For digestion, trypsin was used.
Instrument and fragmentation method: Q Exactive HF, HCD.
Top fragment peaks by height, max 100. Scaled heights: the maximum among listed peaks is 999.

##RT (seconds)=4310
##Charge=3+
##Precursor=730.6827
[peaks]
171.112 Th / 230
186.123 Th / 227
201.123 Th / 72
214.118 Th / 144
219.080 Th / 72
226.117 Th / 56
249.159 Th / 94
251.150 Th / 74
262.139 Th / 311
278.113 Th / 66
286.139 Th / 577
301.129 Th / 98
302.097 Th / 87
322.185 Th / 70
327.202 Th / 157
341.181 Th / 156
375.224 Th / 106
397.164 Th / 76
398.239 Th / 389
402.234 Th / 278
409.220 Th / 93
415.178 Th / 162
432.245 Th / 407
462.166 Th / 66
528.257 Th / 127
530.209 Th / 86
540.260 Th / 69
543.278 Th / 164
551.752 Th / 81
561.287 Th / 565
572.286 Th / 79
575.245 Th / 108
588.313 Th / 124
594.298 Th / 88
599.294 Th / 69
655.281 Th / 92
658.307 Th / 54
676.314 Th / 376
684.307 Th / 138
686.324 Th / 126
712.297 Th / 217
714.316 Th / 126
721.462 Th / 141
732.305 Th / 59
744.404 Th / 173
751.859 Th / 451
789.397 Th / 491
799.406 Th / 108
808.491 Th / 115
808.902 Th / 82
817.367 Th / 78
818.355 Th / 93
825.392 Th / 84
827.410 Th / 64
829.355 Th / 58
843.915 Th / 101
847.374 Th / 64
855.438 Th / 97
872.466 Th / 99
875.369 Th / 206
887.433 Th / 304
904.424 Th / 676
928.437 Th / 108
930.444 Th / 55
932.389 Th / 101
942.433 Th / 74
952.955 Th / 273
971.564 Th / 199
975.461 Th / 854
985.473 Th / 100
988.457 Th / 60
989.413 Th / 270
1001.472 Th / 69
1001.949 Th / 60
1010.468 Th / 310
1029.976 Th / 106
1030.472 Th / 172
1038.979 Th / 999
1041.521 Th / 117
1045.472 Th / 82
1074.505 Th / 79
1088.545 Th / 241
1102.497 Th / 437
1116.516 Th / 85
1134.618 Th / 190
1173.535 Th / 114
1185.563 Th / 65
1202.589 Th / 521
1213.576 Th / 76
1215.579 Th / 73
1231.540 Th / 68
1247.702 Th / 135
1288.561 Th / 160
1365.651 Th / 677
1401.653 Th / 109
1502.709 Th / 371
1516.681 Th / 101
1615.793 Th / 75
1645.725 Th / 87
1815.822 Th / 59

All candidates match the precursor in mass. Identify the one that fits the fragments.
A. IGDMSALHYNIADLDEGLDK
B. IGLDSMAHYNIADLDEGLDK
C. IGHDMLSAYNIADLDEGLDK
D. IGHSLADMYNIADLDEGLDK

IGDMSALHYNIADLDEGLDK, listed as A. b and y ions matched in the spectrum: 29 for A, 23 for B, 21 for C and 21 for D.

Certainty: very high
Fragment assignments: 262.139 -> y2, 375.224 -> y3, 432.245 -> y4, 561.287 -> y5, 676.314 -> y6, 789.397 -> y7, 904.424 -> y8, 975.461 -> y9, 1088.545 -> y10, 1202.589 -> y11, 1365.651 -> y12, 1502.709 -> y13, 751.859 -> y13++, 1615.793 -> y14, 843.915 -> y15++, 887.433 -> y16++, 952.955 -> y17++, 1010.468 -> y18++, 1038.979 -> y19++, 171.112 -> b2, 286.139 -> b3, 575.245 -> b6, 825.392 -> b8, 988.457 -> b9, 1102.497 -> b10, 551.752 -> b10++, 1215.579 -> b11, 1401.653 -> b13, 1815.822 -> b17, 543.278 -> y5-H2O, 658.307 -> y6-H2O, 1185.563 -> y11-NH3, 1001.472 -> y18-H2O++, 1001.949 -> y18-NH3++, 1029.976 -> y19-H2O++, 1030.472 -> y19-NH3++, 599.294 -> b11-H2O++, 1074.505 -> a10, 219.080 -> internal MS, 251.150 -> internal LH, 278.113 -> internal YN, 301.129 -> internal HY, 302.097 -> internal DEG, 322.185 -> internal ALH, 409.220 -> internal SALH, 415.178 -> internal ADLD, 528.257 -> internal LHYN
Apparently also in the isolation window: NVLYYSPLIPGPK (2+, m/z 730.91): 214.118 -> b2, 327.202 -> b3, 398.239 -> y4, 721.462 -> y7, 808.491 -> y8, 1134.618 -> y10, 1247.702 -> y11